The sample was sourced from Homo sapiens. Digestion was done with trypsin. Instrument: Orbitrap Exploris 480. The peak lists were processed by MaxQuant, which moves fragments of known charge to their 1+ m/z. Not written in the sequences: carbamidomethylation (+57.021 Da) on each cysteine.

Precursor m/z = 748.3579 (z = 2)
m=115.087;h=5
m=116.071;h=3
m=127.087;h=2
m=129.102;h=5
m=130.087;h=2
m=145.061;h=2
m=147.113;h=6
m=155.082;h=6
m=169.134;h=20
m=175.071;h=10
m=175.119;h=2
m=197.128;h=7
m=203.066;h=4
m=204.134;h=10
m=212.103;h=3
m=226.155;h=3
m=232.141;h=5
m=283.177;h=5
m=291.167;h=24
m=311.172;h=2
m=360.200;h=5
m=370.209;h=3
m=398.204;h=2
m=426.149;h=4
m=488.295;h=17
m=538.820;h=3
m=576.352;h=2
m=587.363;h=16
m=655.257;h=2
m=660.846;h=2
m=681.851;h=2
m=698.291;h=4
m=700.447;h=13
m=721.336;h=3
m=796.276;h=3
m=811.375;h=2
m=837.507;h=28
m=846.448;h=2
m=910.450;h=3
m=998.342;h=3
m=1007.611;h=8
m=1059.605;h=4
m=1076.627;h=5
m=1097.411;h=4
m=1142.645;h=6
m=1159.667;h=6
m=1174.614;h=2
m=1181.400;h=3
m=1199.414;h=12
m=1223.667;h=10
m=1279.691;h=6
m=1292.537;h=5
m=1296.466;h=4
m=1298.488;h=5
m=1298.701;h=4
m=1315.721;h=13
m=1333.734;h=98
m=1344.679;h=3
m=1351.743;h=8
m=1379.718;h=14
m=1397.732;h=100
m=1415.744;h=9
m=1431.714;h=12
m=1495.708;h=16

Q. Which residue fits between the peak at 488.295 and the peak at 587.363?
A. The match is valine (V): gap 99.068, residue mass 99.068.

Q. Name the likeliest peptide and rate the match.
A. SSM(ox)S(ph)GLHLVKQGR
Reliability: confident
Also possible: none

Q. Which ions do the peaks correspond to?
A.
y1+	175.119
y2+	232.141
y3+	360.200
y4+	488.295
y5+	587.363
y6+	700.447
y7+	837.507
y9+	1007.611
y10+	1174.614
b2+	175.071
b7+	796.276
y10-H3PO4+	1076.627
y10-H3PO4++	538.820
y11-H3PO4+	1223.667
y12-CH4SO+	1344.679
b7-H3PO4+	698.291
b8-H3PO4+	811.375
b9-H3PO4+	910.450
precursor+	1495.708

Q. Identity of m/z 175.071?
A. The peak at m/z 175.071 is the ion b2+, which here means the first 2 residues (SS), charge 1+.

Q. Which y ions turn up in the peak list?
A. y1, y2, y3, y4, y5, y6, y7, y9 and y10.